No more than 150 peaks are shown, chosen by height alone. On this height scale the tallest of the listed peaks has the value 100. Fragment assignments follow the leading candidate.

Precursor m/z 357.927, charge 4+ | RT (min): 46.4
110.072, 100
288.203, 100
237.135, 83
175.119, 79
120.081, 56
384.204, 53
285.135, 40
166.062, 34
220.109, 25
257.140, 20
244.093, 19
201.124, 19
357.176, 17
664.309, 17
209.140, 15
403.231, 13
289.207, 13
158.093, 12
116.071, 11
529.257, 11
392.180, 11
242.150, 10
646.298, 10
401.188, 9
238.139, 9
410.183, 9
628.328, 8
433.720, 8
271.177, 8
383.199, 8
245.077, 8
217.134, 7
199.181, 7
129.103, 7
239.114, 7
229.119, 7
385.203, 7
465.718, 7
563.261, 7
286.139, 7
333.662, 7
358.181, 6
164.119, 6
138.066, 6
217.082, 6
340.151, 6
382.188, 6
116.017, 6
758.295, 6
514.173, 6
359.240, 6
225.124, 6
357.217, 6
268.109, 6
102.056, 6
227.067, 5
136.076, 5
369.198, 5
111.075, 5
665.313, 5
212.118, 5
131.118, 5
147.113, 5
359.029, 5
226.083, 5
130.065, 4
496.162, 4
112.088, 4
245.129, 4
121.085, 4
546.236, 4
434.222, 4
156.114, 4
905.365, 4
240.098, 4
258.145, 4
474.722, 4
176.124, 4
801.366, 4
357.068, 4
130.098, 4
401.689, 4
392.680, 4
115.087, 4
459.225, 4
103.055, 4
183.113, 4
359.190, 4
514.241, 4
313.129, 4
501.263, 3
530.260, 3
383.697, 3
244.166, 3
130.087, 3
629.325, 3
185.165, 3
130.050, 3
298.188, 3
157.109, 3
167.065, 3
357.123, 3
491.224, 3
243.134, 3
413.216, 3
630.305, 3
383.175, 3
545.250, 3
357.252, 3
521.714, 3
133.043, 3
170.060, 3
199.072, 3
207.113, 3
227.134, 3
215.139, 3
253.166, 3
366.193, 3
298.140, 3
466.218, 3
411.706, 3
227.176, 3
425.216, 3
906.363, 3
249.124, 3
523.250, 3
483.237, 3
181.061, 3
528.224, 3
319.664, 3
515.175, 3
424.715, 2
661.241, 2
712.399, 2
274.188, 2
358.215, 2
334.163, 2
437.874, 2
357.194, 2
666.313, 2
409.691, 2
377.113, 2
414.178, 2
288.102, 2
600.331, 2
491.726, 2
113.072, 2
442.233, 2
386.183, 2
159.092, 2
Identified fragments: y1 +R (175.119), y2 +L (288.203), y3 +D (403.231), y4 +C[+57.0215] (563.261), y5 +T (664.309), y6 +H (801.366), y6²⁺ (401.188), y7²⁺ +F (474.722), y8²⁺ +P (523.250), b2 +VH (237.135), b3 +F (384.204), b5 +PF (628.328), b6²⁺ +H (383.199), b7²⁺ +T (433.720), y1-H2O (157.109), y1-NH3 (158.093), y2-NH3 (271.177), y4-H2O (545.250), y4-NH3 (546.236), y5-H2O (646.298), y6-H2O²⁺ (392.180), y7-H2O²⁺ (465.718), y8-H2O²⁺ (514.241), b3-H2O (366.193), b7-H2O²⁺ (424.715), a2 (209.140), a5 (600.331), internal-DL-CO (201.124), internal-FP-CO (217.134), internal-DL (229.119), internal-HT (239.114), internal-FP (245.129), internal-HF-CO (257.140), internal-HF (285.135), internal-TC[+57.0215]D (377.113), internal-HFP (382.188), internal-FHT (386.183), internal-PFHT (483.237), internal-HTC[+57.0215]D (514.173), internal-HFPF (529.257), internal-PFHTC[+57.0215]D (758.295), imm. H (110.072), imm. R-NH3 (112.088), imm. F (120.081), imm. C(cam) (133.043), imm. H M+1 (111.075), imm. F M+1 (121.085), y1 M+1 (176.124), b2 M+1 (238.139), internal-HF-CO M+1 (258.145), internal-HF M+1 (286.139), y2 M+1 (289.207), y6-H2O²⁺ M+1 (392.680), y6²⁺ M+1 (401.689), b7-H2O²⁺ M+1 (425.216), b7²⁺ M+1 (434.222), y7-H2O²⁺ M+1 (466.218), internal-HTC[+57.0215]D M+1 (515.175), internal-HFPF M+1 (530.260), b5 M+1 (629.325), y5 M+1 (665.313), y5 M+2 (666.313)
Candidate sequences:
  VHFPFHTC[+57.0215]DLR, 99%
Mods: carbamidomethylation on C8
Formula: C65H93N19O16S
Explained intensity: 66%
Order taken from the database: V1-H2

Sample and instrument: The sample was obtained from Homo sapiens. Recorded for this sample: material: kidney tissue; method: LC-MS/MS, Q Exactive HF. Proteins were proteolysed with trypsin. The data were collected using HCD fragmentation.